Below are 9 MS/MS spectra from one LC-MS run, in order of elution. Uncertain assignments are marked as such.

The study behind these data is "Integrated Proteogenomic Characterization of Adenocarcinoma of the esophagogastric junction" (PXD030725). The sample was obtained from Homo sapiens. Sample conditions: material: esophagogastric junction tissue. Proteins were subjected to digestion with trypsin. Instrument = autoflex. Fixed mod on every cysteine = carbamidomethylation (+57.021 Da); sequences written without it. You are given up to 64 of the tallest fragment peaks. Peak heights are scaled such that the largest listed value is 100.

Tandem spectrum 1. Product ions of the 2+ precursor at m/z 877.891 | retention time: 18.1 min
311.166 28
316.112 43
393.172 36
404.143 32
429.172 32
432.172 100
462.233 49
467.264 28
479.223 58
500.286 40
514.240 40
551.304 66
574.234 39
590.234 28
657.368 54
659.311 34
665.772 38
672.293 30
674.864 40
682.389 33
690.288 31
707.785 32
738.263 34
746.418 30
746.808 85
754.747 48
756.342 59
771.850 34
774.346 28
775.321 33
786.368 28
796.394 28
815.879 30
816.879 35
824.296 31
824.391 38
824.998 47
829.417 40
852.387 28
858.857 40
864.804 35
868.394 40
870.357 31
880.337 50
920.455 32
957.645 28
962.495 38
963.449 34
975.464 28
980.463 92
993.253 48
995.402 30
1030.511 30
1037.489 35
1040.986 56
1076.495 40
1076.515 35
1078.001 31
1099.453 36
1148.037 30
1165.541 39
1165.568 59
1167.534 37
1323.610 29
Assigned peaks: 479.223 = y4, 980.463 = y9, 1037.489 = y10, 1165.541 = y11, 1323.610 = y13, 432.172 = b5, 590.234 = b7, 775.321 = b9, 963.449 = y9-NH3
Call: AASSDSAQGSDVSLTACK
Estimated confidence: 0.75

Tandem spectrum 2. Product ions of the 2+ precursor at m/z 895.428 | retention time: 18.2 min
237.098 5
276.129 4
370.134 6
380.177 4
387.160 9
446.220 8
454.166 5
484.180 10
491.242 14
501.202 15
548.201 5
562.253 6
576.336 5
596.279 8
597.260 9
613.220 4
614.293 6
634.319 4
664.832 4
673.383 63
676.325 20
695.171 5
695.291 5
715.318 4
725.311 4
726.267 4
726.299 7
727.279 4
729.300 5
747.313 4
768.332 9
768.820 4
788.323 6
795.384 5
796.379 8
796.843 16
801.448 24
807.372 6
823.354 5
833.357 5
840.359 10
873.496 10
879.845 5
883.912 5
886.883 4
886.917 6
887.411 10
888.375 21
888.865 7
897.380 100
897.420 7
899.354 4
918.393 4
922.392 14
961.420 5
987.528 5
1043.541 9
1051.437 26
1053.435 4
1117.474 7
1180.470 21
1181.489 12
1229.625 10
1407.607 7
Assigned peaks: 576.336 = y6, 673.383 = y7, 801.448 = y8, 1043.541 = y11, 1229.625 = y13, 795.384 = y17 2+, 446.220 = b5, 747.313 = b8, 918.393 = b10, 1117.474 = b12, 729.300 = b8-H2O, 886.917 = precursor-NH3 2+, 887.411 = precursor-NH3 2+ 13C
Call: LSSSADAN(deam)GNAQPSSLAAK
Estimated confidence: 0.80

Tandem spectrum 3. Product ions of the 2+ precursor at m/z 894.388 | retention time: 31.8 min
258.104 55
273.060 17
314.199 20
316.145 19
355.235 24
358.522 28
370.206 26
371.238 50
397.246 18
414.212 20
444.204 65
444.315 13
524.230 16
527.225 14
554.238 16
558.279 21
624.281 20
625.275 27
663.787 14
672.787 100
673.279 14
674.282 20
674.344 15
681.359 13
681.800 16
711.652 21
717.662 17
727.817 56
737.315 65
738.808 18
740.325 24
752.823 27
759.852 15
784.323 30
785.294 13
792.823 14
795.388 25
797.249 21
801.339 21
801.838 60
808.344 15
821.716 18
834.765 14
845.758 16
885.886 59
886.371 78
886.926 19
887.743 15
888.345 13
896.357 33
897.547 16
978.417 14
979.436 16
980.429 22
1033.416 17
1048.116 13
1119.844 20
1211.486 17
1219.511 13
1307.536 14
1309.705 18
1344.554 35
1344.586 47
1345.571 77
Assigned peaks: 527.225 = y4, 624.281 = y5, 784.323 = y6, 1344.586 = y11, 672.787 = y11 2+, 801.339 = y13 2+, 316.145 = b3, 444.204 = b4, 663.787 = y11-H2O 2+, 727.817 = y12-H2O 2+, 792.823 = y13-NH3 2+, 524.230 = b5-NH3, 885.886 = precursor-NH3 2+
Call: SVEQPQSFTCPYCGK
Estimated confidence: 0.55

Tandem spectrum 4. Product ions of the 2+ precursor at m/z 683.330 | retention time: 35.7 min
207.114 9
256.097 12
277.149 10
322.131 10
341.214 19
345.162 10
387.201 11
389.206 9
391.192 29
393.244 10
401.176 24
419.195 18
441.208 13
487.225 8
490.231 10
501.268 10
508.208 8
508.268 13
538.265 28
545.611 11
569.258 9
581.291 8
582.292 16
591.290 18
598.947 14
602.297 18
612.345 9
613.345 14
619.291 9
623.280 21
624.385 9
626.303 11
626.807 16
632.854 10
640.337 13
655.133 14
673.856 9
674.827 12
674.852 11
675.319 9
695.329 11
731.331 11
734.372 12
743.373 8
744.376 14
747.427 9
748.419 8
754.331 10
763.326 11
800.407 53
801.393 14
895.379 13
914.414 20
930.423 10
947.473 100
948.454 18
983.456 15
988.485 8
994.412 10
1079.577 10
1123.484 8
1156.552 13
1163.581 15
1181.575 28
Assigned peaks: 341.214 = y3, 612.345 = y5, 800.407 = y7, 947.473 = y8, 1181.575 = y10, 591.290 = y10 2+, 419.195 = b4, 623.280 = b6, 582.292 = y10-H2O 2+, 401.176 = b4-H2O
Call: PSSFFGMDRPPK
Estimated confidence: 0.99
Protein match: GDP-fucose protein O-fucosyltransferase 1 (POFUT1, Q9H488)
Position in protein: 372-383

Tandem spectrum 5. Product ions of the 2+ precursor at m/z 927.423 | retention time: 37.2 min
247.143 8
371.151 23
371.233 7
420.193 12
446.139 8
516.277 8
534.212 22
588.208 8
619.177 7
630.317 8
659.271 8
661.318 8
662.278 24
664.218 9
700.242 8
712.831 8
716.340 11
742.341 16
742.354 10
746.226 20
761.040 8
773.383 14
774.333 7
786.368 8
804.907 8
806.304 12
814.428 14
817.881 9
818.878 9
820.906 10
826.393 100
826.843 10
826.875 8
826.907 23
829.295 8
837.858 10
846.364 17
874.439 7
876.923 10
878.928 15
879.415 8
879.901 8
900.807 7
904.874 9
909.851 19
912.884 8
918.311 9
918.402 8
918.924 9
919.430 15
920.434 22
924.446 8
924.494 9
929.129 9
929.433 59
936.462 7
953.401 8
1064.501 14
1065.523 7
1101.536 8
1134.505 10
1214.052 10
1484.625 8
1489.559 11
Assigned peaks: 516.277 = y4, 773.383 = y7, 1064.501 = y9, 742.354 = y12 2+, 826.393 = y14 2+, 371.151 = b4, 534.212 = b5, 662.278 = b6, 953.401 = b8, 817.881 = y14-NH3 2+, 918.402 = precursor-H2O 2+, 918.924 = precursor-NH3 2+, 919.430 = precursor-NH3 2+ 13C
Call: SDPAYQQYQDAANNLR
Estimated confidence: 0.70

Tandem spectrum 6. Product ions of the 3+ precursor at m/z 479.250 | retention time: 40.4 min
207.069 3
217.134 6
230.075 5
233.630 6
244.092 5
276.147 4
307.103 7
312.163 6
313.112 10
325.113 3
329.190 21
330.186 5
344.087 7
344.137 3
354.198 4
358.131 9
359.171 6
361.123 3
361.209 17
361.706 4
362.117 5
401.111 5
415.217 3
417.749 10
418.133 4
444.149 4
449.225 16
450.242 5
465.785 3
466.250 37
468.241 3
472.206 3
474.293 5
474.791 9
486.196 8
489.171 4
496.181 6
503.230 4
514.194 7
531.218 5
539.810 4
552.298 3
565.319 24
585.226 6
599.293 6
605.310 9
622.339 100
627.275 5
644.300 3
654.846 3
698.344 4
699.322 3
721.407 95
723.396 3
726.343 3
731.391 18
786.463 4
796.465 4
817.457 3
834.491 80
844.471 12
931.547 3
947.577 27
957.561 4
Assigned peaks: 329.190 = y3, 466.250 = y4, 233.630 = y4 2+, 565.319 = y5, 622.339 = y6, 721.407 = y7, 361.209 = y7 2+, 834.491 = y8, 417.749 = y8 2+, 947.577 = y9, 474.293 = y9 2+, 539.810 = y10 2+, 244.092 = b3, 358.131 = b4, 489.171 = b5, 312.163 = y3-NH3, 449.225 = y4-NH3, 605.310 = y6-NH3, 817.457 = y8-NH3, 465.785 = y9-NH3 2+, 585.226 = b6-NH3, 230.075 = int(N(deam)N), 359.171 = int(NML)
Call: AGN(deam)NMLLVGVHGPR
Estimated confidence: 0.80
Lower-ranked matches: AGNN(deam)MLLVGVHGPR, probability 0.15
The site of the modification is ambiguous.
Protein match: Filamin-A (FLNA, P21333)
Position in protein: 2585-2598

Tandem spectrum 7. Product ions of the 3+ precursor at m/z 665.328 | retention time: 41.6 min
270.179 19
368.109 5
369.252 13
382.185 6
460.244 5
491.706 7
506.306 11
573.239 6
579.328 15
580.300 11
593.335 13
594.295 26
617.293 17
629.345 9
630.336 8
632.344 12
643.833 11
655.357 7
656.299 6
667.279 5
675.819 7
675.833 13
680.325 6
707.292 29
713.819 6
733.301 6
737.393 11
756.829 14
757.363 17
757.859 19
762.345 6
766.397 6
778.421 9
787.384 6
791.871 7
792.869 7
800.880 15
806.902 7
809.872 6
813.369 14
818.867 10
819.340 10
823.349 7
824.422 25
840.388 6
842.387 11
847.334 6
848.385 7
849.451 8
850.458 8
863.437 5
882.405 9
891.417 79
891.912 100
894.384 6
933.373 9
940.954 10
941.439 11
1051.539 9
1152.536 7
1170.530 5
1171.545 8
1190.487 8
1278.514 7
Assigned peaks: 933.373 = y8, 707.292 = y13 2+, 756.829 = y14 2+, 813.369 = y15 2+, 891.417 = y17 2+, 940.954 = y18 2+, 270.179 = b3, 369.252 = b4, 863.437 = b17 2+, 882.405 = y17-H2O 2+, 891.912 = y17 2+ 13C
Call: LVGVLVHSGQASGGHYYSY
Estimated confidence: 0.90
Peptide ends: one end was not made by the enzyme

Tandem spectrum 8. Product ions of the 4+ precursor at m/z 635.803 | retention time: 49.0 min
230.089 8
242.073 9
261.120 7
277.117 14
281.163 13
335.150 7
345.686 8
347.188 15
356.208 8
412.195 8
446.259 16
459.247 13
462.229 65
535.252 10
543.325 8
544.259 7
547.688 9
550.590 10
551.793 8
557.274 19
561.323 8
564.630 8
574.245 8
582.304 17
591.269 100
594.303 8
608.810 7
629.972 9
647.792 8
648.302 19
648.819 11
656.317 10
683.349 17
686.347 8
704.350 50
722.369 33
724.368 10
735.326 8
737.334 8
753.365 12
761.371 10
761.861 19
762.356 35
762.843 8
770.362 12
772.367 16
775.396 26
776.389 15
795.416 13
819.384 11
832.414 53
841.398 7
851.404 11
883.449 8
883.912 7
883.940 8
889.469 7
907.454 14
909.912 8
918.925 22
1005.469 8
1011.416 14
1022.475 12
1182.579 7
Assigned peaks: 462.229 = y4, 591.269 = y5, 704.350 = y6, 775.396 = y7, 832.414 = y8, 261.120 = b2, 582.304 = b5, 761.861 = b13 2+, 918.925 = b16 2+, 574.245 = y5-NH3, 686.347 = y6-H2O, 347.188 = b6-NH3 2+, 909.912 = b16-H2O 2+
Call: YPALHKPEN(deam)QDIDWGALEGETR
Estimated confidence: 0.65
Lower-ranked matches: YPALHKPENQ(deam)DIDWGALEGETR, probability 0.15
The site of the modification is ambiguous.
Protein match: Plastin-2 (LCP1, P13796)
Position in protein: 374-395

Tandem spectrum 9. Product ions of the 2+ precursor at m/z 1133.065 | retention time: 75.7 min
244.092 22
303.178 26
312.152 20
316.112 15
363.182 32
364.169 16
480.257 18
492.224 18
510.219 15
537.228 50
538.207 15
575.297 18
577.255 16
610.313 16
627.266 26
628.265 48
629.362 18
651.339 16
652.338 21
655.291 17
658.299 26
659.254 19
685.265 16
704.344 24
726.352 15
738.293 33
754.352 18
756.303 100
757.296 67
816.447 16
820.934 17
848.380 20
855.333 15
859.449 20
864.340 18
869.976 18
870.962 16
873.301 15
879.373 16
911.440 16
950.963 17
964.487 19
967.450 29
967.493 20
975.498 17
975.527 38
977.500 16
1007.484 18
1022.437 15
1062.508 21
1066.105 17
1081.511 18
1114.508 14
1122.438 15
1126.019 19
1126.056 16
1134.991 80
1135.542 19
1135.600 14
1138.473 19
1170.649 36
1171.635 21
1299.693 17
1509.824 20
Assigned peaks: 303.178 = y2, 859.449 = y7, 1170.649 = y10, 1299.693 = y11, 1509.824 = y13, 975.498 = y17 2+, 316.112 = b3, 627.266 = b6, 756.303 = b7, 738.293 = b7-H2O, 312.152 = int(PDV)
Call: EDAPDVEPLEPTLSNIIEQR
Estimated confidence: 0.70